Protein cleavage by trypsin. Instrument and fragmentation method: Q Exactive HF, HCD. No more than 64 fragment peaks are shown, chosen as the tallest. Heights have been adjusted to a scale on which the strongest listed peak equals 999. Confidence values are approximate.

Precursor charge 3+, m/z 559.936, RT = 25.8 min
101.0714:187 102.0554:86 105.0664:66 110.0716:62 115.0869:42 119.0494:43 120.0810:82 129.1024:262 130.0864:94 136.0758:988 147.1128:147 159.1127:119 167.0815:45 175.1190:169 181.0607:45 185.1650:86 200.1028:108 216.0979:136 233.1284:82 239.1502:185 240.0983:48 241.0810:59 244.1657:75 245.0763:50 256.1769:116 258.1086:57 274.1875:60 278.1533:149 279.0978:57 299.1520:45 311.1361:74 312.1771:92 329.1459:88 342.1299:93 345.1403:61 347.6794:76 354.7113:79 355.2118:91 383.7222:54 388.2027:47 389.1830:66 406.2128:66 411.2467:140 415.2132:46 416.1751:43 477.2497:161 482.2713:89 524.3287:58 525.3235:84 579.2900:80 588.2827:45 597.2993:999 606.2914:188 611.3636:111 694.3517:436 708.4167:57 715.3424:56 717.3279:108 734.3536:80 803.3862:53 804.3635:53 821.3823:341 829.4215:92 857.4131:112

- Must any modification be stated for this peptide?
  No, nothing to report.

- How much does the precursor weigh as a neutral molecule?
  Taking the proton mass 1.00728 off the m/z and then multiplying by 3 gives 1676.786 Da.

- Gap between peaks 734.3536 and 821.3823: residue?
  Subtraction gives 87.0287, which matches the residue mass of serine (S) (87.0320).

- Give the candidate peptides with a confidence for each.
  - VRPEDPYSQEAQMK [almost certain, 99%]

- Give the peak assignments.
  * 147.1128 = y1
* 278.1533 = y2
* 406.2128 = y3
* 477.2497 = y4
* 606.2914 = y5
* 734.3536 = y6
* 821.3823 = y7
* 256.1769 = b2
* 482.2713 = b4
* 597.2993 = b5
* 299.1520 = b5(2+)
* 694.3517 = b6
* 347.6794 = b6(2+)
* 857.4131 = b7
* 129.1024 = y1-18
* 130.0864 = y1-17
* 388.2027 = y3-18
* 389.1830 = y3-17
* 588.2827 = y5-18
* 717.3279 = y6-17
* 804.3635 = y7-17
* 239.1502 = b2-17
* 120.0810 = b2-17(2+)
* 233.1284 = b4-17(2+)
* 579.2900 = b5-18
* 829.4215 = a7
* 200.1028 = internal AQ
* 216.0979 = internal SQ
* 240.0983 = internal QE-18
* 245.0763 = internal ED
* 258.1086 = internal QE
* 311.1361 = internal QEA-18
* 329.1459 = internal QEA
* 342.1299 = internal PED
* 345.1403 = internal SQE
* 416.1751 = internal SQEA
* 101.0714 = imm Q
* 102.0554 = imm E
* 136.0758 = imm Y

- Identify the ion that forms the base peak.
  m/z 597.2993 is due to b5, that is, the first 5 residues (VRPED), charge 1+.

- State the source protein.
  Defective chorion protein, FC125 isoform (dec, P18169), residues 288 to 301 (other genes whose proteins hold it: 1).